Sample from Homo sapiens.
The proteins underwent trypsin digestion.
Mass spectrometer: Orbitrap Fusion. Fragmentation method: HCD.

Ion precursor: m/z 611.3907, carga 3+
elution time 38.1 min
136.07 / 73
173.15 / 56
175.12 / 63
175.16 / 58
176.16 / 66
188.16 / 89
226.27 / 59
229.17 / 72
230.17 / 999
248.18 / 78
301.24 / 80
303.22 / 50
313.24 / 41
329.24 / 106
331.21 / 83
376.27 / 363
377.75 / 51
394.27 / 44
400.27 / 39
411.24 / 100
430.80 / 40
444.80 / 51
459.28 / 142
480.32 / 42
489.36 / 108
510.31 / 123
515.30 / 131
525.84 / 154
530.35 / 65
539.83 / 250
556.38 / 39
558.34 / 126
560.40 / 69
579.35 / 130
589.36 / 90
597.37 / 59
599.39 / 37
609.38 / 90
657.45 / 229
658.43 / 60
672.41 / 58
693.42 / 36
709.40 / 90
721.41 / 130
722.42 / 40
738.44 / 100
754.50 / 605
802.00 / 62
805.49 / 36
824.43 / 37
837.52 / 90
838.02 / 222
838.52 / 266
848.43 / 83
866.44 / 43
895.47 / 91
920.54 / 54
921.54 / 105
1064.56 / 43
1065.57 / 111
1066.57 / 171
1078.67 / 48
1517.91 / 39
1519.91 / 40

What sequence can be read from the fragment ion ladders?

The precursor m/z of 611.3907 at charge 3+ translates to a neutral mass of 1831.150 Da.

We read the y series from the C-terminus, starting from water plus a proton (19.018):
y1 376.27: +357.25 = K(+229.16)
y2 489.36: +113.09 = L/I
y3 560.40: +71.04 = A
y4 657.45: +97.05 = P
y5 754.50: +97.05 = P
Difference between MH+ and the last y ion: 1077.66 = a stretch that the mass alone does not identify

b series, read from the N-terminus, beginning at a proton (1.007):
b1 331.21: +330.20 = T with the terminal +229.16
b2 459.28: +128.07 = Q
b3 558.34: +99.06 = V
b4 721.41: +163.07 = Y
b5 1078.67: +357.26 = K(+229.16)

The matching sequence is (tmt)-TQVYK(tmt)PPALK(tmt), which has a calculated mass of 1831.154 Da. The steps do not tell L from I, so the letters chosen there are not shown by the ladders.

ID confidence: secure, 99%
Annotated peaks:
* 230.17 = cleaved tag
* 754.50 = y5
* 376.27 = y1
* 539.83 = b5^2
* 657.45 = y4
* 459.28 = b2
* 721.41 = b4
* 558.34 = b3
* 489.36 = y2
* 331.21 = b1
* 136.07 = immonium Y
* 560.40 = y3
* 530.35 = a3
* 672.41 = b8^2
* 377.75 = y5^2
* 303.22 = a1
* 1078.67 = b5
* 556.38 = y6^2